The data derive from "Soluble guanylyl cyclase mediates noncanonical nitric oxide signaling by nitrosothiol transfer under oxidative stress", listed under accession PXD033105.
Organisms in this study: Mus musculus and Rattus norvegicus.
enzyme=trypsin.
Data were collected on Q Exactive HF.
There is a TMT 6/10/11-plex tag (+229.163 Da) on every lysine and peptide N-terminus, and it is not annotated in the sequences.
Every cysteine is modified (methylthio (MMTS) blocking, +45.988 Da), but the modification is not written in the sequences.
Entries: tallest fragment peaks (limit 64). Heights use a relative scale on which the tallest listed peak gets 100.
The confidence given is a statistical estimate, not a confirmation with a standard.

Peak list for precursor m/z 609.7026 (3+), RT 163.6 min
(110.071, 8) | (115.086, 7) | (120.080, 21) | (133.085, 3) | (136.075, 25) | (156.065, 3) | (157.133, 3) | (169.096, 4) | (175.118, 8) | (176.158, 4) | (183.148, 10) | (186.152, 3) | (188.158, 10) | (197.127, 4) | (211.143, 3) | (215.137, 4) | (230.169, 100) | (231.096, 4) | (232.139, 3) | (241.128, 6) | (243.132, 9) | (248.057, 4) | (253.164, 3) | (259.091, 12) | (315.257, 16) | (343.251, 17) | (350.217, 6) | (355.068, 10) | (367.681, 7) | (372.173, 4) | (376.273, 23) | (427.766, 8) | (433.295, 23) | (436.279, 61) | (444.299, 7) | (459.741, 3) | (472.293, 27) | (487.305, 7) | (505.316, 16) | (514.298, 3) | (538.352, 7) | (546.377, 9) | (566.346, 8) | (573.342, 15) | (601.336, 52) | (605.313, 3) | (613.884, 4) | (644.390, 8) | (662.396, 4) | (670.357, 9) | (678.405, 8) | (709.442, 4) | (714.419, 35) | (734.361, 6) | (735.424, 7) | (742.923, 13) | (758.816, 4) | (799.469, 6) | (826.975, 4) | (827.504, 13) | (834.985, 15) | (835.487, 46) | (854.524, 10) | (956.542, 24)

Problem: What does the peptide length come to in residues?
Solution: It contains 11 residues.

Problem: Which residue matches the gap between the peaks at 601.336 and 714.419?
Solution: The residue mass of leucine or isoleucine (L/I) is 113.084, which matches the gap of 113.083.

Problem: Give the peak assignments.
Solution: 376.273 is y1 +K; 505.316 is y2 +E; 253.164 is y2++; 436.279 is y5++ +PLR; 613.884 is y8++ +IIE; 678.405 is y9++ +E; 742.923 is y10++ +E; 343.251 is b1 +I; 472.293 is b2 +E; 601.336 is b3 +E; 714.419 is b4 +I; 827.504 is b5 +I; 956.542 is b6 +E; 487.305 is y2-H2O; 644.390 is y3-NH3; 854.524 is y5-NH3; 427.766 is y5-NH3++; 315.257 is a1; 444.299 is a2; 573.342 is a3; 183.148 is int PL-CO; 211.143 is int PL; 215.137 is int EI-CO; 231.096 is int EE-CO; 243.132 is int EI; 259.091 is int EE; 372.173 is int EEI; 230.169 is tag ion

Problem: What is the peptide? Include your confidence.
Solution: IEEIIEPLREK (high)

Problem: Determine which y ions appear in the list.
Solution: y1, y2, y5, y8, y9 and y10.

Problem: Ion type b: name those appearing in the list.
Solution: b1, b2, b3, b4, b5 and b6.

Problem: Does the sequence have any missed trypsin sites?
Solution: Number missed: 1, directly after R9.

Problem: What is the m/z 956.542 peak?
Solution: mz=956.542; ion=b6; description=the first 6 residues (IEEIIE), charge 1+